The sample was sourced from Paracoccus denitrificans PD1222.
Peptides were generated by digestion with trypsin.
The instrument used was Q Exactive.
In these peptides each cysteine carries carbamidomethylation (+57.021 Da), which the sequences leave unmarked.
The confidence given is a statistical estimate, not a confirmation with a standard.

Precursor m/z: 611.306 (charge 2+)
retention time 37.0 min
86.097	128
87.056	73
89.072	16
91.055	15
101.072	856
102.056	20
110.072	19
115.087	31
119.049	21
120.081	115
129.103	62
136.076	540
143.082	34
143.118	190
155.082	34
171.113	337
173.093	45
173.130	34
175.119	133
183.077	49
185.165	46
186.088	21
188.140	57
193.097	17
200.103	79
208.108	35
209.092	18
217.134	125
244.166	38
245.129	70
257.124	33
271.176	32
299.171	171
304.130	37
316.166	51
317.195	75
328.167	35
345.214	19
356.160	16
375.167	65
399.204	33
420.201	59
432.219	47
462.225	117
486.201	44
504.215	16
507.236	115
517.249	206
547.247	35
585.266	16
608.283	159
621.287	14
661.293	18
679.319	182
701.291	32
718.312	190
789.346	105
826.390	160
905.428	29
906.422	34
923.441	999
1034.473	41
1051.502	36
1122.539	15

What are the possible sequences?
VAQPFATSGGMR
Certainty: confident

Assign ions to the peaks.
y1 = 175.119, y4 = 420.201, y5 = 507.236, y6 = 608.283, y7 = 679.319, y8 = 826.390, y9 = 923.441, y9++ = 462.225, y10 = 1051.502, y11 = 1122.539, b2 = 171.113, b3 = 299.171, y9-H2O = 905.428, y9-NH3 = 906.422, y10-NH3 = 1034.473, y10-H2O++ = 517.249, a2 = 143.118, a3 = 271.176, internal-AT-H2O = 155.082, internal-AT = 173.093, internal-AQ = 200.103, internal-PF-CO = 217.134, internal-PF = 245.129, internal-PFA = 316.166, Q immonium = 101.072, F immonium = 120.081